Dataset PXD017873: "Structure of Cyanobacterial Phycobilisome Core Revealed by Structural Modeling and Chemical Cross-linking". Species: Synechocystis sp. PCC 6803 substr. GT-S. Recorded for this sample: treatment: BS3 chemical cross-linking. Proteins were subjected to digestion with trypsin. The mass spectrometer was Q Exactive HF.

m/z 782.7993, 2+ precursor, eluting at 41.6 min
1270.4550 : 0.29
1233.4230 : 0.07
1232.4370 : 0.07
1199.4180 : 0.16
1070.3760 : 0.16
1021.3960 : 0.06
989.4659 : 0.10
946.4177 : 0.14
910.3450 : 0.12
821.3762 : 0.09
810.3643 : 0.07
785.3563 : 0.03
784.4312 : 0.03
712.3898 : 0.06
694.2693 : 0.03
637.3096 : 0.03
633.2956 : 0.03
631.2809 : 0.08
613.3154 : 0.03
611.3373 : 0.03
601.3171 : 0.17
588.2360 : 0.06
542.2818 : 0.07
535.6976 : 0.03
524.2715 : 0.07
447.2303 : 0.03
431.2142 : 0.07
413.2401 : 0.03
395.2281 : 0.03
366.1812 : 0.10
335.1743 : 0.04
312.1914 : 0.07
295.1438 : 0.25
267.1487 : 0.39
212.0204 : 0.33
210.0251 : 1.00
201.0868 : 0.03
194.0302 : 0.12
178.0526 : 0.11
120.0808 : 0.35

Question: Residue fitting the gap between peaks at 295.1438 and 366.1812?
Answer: The interval measures 71.0374 and matches alanine (A), residue mass 71.0371.

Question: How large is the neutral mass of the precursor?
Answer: It is 1563.584 Da, since (m/z − 1.00728) × 2 gives that value.

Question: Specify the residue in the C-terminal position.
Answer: K = lysine.

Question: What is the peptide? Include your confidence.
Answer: FFAEC[Carbamidomethyl]SEDEDGMK, probability 99%

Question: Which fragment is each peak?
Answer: a2 (267.1487), imm. F (120.0808), y11 (1270.4550), b2 (295.1438), y9 (1070.3760), y10 (1199.4180), y8 (910.3450), b3 (366.1812), y3 (335.1743), y6 (694.2693)

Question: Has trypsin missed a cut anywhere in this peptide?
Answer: No.

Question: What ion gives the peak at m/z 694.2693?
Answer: The peak at m/z 694.2693 belongs to y6, i.e. the last 6 residues (DEDGMK), charge 1+.

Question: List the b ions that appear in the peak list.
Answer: b2 and b3.

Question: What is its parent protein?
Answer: Probable phosphoketolase (slr0453, P74690), residues 121 to 133.